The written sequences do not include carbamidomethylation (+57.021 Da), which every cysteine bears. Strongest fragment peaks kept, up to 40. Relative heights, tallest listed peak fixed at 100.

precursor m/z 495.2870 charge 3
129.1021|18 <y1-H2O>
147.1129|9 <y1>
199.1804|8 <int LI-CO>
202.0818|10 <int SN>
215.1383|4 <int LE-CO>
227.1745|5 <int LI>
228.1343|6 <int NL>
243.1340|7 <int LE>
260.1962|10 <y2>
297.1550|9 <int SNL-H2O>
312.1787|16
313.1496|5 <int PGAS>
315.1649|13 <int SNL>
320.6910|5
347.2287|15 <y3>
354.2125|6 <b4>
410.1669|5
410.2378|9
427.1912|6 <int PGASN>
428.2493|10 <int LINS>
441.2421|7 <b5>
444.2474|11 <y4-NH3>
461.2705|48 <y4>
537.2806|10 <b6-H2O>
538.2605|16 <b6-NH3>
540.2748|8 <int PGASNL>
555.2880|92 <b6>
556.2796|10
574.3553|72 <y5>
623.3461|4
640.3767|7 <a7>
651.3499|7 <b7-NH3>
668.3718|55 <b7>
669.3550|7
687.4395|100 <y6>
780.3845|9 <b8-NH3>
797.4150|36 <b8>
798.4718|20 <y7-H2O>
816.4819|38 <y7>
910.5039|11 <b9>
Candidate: KPGASNLELINSLK
Confidence in the match: 0.99
Formula: C65H114N18O21
Calculated mass: 1482.8406 Da
Mass error: -1.0 ppm
Explained intensity: 92%
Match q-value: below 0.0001
Source protein: GCS light chain (SMACR_06511, A0A8S8ZF87)
Neutral mass: 1482.839 Da
Order taken from the database: K1-A4

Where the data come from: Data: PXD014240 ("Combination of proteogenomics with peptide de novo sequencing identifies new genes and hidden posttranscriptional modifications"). Organism: Sordaria macrospora. Sample details: strain: R19027 (wild type); genotype: wild type; genome: PRJNA391581; material: mycelium; time: 7 days; medium: BMM liquid medium; method: trypsin digestion, pH 8. Peptides were produced with trypsin as the protease.